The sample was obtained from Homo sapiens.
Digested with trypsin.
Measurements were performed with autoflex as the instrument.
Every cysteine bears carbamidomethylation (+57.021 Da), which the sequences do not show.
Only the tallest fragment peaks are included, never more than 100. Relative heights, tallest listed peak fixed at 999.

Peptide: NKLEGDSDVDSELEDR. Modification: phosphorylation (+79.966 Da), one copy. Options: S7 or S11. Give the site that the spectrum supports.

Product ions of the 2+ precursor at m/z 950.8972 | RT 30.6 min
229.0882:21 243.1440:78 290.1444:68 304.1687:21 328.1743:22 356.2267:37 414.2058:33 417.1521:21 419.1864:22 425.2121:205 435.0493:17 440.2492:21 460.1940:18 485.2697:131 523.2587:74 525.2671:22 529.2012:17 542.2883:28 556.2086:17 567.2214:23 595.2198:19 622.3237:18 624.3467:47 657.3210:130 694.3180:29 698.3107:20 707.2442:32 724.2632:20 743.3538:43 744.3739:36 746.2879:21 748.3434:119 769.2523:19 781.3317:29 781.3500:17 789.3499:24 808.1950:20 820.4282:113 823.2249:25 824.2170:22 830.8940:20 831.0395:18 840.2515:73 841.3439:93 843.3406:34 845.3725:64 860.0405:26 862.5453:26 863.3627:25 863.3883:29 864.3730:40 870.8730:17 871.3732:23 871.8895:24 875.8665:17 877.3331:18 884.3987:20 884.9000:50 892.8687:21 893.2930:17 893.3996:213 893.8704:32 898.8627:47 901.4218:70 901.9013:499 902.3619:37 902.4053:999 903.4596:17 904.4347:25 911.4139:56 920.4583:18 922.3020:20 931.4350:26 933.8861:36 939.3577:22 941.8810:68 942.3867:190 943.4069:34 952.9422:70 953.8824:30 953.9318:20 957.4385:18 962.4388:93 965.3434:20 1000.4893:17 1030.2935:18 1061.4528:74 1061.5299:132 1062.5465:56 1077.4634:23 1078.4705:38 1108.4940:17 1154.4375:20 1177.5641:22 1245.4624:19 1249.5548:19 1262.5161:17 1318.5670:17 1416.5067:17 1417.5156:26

S7 bears the modification, and the peptide is NKLEGDS[Phospho]DVDSELEDR. It is S7, and not S11, that fits y6+ at 748.3434, y7+ at 863.3627 and y8+ at 962.4388.

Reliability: 99%
Ions assigned: 290.1444: y2+ | 419.1864: y3+ | 748.3434: y6+ | 863.3627: y7+ | 962.4388: y8+ | 1077.4634: y9+ | 1416.5067: y12+ | 893.8704: y15++ | 243.1440: b2+ | 356.2267: b3+ | 485.2697: b4+ | 542.2883: b5+ | 657.3210: b6+ | 525.2671: b5-NH3+ | 901.9013: prec-H3PO4++ | 941.8810: prec-H2O++ | 902.4053: prec-H3PO4++ isotope | 1417.5156: y12+ isotope